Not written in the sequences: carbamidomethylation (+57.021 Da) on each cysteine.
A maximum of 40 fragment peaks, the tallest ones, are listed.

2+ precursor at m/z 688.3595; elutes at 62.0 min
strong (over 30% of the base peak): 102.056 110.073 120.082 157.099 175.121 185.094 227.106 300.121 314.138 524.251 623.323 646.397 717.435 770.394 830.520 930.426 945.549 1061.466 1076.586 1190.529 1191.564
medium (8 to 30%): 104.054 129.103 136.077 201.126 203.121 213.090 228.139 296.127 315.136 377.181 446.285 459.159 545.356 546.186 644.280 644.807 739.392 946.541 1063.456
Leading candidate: SPDMDLATVSALR (secure, 99%)
Modifications: none | Calculated monoisotopic mass: 1374.6813 Da | Explained intensity: 47% | Backbone bonds with an ion: 8 of 12 | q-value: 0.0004 | Taxon: Homo sapiens | Precursor neutral mass: 1374.704 Da | Cleavage: one end was not made by the enzyme | Residues whose order the peaks leave open: S1-P2, T8-V9, S10-L12
Fragment matches:
  175.121 y1
  646.397 y6
  717.435 y7
  830.520 y8
  945.549 y9
  1076.586 y10
  185.094 b2
  300.121 b3
  930.426 b9
  157.099 a2
  201.126 internal-TV
  213.090 internal-PD
  459.159 internal-PDMD
  104.054 immonium M

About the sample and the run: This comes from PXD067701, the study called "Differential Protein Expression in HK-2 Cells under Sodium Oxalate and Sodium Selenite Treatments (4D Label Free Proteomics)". The sample was sourced from Homo sapiens. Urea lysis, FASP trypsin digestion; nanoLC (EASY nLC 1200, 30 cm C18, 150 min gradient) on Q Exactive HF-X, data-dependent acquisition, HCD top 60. Sample details: strain: HK-2; material: cells. The proteins underwent trypsin digestion. Note that fragmentation was by HCD.